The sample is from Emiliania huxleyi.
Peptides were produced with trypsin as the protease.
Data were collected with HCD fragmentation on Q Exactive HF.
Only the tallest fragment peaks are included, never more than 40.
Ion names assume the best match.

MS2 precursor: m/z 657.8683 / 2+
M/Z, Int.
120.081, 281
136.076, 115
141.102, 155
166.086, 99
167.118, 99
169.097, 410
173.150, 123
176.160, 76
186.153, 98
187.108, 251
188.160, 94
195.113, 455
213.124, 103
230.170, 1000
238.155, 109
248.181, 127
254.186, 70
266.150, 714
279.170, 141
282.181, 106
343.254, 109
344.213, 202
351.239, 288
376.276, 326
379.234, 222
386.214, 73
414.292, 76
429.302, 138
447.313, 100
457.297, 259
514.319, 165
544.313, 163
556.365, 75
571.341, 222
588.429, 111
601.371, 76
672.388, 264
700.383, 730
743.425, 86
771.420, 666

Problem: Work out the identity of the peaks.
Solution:
y1 +F 166.086
y2 +I 279.170
y5 +PPA 544.313
b2 +(tmt)-GG 344.213
b3 +L 457.297
b4 +G 514.319
b5 +G 571.341
b6 +E 700.383
b7 +A 771.420
a3 429.302
a6 672.388
a7 743.425
internal-APP 266.150
internal-PAI 282.181
internal-PPAI 379.234
immonium F 120.081
cleaved tag 230.170

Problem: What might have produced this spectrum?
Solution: (tmt)-GGLGGEAPPAIF
Confidence in the match: 0.99